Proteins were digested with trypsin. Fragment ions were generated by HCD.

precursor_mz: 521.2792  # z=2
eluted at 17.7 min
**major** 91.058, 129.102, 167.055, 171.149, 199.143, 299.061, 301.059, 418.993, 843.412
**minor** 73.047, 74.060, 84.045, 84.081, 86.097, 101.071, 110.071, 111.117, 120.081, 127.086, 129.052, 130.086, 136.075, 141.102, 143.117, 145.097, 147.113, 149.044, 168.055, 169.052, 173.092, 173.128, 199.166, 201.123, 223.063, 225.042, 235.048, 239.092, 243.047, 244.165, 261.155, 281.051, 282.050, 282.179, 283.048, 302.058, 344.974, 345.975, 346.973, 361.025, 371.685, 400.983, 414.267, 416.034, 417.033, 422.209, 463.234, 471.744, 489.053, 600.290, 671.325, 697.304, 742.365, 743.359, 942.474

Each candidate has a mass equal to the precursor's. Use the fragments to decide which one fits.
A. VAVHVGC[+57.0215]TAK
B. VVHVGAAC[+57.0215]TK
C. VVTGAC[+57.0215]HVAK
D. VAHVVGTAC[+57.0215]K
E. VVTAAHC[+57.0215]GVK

E - VVTAAHC[+57.0215]GVK. Matching b and y ions: 3 for A, 6 for B, 8 for C, 3 for D and 11 for E.

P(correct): 99%
Interpreted peaks:
147.113: y1 +K
463.234: y4 +C[+57.0215]GV
600.290: y5 +H
671.325: y6 +A
742.365: y7 +A
371.685: y7^2
843.412: y8 +T
422.209: y8^2
942.474: y9 +V
471.744: y9^2
199.143: b2 +VV
129.102: y1-H2O
130.086: y1-NH3
282.179: b3-H2O
171.149: a2
74.060: imm. T
84.081: imm. K-NH3
110.071: imm. H